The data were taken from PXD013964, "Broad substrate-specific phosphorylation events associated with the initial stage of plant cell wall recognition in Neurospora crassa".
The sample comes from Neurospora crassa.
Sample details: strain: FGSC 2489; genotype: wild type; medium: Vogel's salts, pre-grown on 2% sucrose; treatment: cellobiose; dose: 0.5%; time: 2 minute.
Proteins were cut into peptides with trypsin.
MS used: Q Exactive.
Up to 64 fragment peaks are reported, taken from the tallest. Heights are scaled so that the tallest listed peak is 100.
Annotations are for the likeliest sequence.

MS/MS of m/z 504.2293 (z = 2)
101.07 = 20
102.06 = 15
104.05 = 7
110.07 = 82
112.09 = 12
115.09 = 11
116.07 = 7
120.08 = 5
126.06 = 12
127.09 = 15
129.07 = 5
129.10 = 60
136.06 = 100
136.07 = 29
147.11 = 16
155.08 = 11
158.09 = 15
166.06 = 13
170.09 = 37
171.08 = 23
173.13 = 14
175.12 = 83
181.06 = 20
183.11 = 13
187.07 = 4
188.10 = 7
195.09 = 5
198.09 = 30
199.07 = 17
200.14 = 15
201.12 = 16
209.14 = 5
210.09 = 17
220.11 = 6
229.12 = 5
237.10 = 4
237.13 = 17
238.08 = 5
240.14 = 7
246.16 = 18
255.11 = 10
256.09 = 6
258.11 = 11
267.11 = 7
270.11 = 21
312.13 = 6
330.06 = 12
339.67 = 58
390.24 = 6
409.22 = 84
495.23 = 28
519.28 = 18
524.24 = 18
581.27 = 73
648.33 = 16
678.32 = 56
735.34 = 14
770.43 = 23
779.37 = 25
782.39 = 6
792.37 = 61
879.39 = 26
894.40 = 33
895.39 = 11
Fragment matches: y1 +R at 175.12, y2 +A at 246.16, y3 +Y at 409.22, y4 +D at 524.24, y5 +G at 581.27, y6 +P at 678.32, y6^2 at 339.67, y7 +G at 735.34, y8 +G at 792.37, y9 +S at 879.39, y1-17 at 158.09, b2-18 at 198.09, b2-17 at 199.07, b3-18 at 255.11, b3-17 at 256.09, b4-18 at 312.13, a1 at 101.07, a2 at 188.10, precursor-18^2 at 495.23, internal-GP-28 at 127.09, internal-GP at 155.08, internal-PGD at 270.11, immonium R-17 at 112.09, immonium Y at 136.07
Suggested sequence: QSGGPGDYAR
Confidence in the match: 99%
Mods: none; Formula: C41H62N14O16; Bond coverage: 9 of 9; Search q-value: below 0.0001; Organism: Neurospora crassa; Observed mass: 1006.444 Da